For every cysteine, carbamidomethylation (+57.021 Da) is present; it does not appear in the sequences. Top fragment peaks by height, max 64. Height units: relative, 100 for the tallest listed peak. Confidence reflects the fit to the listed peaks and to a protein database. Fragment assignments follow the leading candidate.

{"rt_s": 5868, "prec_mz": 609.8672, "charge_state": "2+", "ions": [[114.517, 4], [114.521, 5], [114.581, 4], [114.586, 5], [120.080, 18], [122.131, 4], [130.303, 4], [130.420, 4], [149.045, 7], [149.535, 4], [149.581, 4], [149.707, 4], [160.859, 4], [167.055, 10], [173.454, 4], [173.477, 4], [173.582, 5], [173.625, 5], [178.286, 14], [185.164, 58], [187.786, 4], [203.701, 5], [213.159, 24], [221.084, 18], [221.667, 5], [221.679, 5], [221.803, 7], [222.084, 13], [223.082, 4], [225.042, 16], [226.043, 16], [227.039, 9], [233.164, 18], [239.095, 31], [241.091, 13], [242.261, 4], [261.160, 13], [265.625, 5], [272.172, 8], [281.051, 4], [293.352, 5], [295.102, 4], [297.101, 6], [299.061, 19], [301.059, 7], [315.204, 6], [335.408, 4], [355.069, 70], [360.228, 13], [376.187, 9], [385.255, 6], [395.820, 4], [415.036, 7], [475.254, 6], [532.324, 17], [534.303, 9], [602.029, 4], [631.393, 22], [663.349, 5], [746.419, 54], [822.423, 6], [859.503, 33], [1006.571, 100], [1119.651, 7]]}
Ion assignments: y2 +PR 272.172; y3 +L 385.255; y4 +F 532.324; y5 +V 631.393; y6 +D 746.419; y7 +L 859.503; y8 +F 1006.571; y9 +I 1119.651; b2 +VI 213.159; b3 +F 360.228; a2 185.164; int(IF-CO) 233.164; int(IF) 261.160; int(FLD) 376.187; int(FLDV) 475.254; immonium F 120.080
Possible identities:
1. VIFLDVFLPR (high, 99%)
Mods: none | Formula: C61H95N13O13 | Calculated mass: 1217.7172 Da | Mass error: +2.1 ppm | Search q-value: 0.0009 | Protein match: DNA-dependent protein kinase catalytic subunit (PRKDC, P78527) | Observed mass: 1217.720 Da | Order not shown by the fragments: P9-R10

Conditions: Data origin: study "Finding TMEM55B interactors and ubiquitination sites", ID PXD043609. The sample material stems from Homo sapiens. For digestion, trypsin was used. The measurements used Orbitrap Fusion Lumos as the mass spectrometer and HCD for fragmentation.